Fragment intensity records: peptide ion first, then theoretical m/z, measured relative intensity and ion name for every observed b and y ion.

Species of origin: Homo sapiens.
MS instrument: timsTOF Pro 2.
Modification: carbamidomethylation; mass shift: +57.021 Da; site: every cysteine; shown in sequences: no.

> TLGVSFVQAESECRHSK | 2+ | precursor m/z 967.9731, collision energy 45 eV
605.329	100	b6
903.410	68	y7
1032.453	49	y8
1103.490	22	y9
1231.548	36	y10

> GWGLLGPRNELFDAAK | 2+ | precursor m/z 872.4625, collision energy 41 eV
289.187	93	y3
301.130	76	b3
404.214	45	y4
527.298	48	b5
664.366	38	y6
837.473	67	b8
907.452	100	y8
951.516	76	b9
1080.558	52	b10
1193.643	82	b11
1340.711	34	b12
1455.738	50	b13
1526.775	8	b14

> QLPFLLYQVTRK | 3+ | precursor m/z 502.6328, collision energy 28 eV
486.271	54	b4
503.330	44	y4
510.814	65	y8^2
584.348	100	y9^2
599.355	50	b5
631.389	49	y5
632.874	94	y10^2
794.452	95	y6
907.536	44	y7
1020.620	21	y8
1167.688	14	y9

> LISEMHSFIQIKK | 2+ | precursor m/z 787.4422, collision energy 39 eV
388.292	76	y3
516.350	89	y4
574.291	44	b5
798.381	38	b7
863.535	100	y7
1000.594	92	y8
1131.634	38	y9
1260.677	77	y10
1299.677	46	b11

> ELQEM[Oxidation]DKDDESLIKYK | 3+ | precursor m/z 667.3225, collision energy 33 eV
371.193	80	b3
376.239	72	y6^2
438.271	67	y3
551.355	72	y4
555.787	73	y9^2
725.306	75	b12^2
750.866	55	y12^2
751.471	62	y6
815.387	100	y13^2
995.541	22	y8